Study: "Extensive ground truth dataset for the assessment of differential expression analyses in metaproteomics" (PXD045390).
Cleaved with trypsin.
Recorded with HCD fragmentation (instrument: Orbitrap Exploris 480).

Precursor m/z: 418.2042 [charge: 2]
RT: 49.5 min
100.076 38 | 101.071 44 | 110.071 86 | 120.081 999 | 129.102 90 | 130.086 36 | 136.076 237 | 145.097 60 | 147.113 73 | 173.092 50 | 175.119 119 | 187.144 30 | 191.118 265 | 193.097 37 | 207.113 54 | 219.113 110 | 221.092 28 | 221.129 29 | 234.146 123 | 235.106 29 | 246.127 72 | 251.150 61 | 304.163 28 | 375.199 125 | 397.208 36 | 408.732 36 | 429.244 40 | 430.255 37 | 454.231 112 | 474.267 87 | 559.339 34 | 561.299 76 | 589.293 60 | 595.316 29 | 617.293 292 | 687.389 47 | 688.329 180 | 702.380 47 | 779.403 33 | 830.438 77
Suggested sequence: FAYGYSK
Match probability: 99%
Other contenders: none close
Chemical formula: C41H54N8O11; Calculated monoisotopic mass: 834.3912 Da; Precursor mass error: +3.2 ppm; Share of listed intensity explained: 67%; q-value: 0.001; Order not fixed by the main ion series: none
Fragment annotation:
147.113: y1+
234.146: y2+
397.208: y3+
454.231: y4+
617.293: y5+
688.329: y6+
219.113: b2+
129.102: y1-H2O+
130.086: y1-NH3+
191.118: a2+
193.097: internal YG-CO
207.113: internal AY-CO
221.092: internal YG
235.106: internal AY
120.081: imm F
136.076: imm Y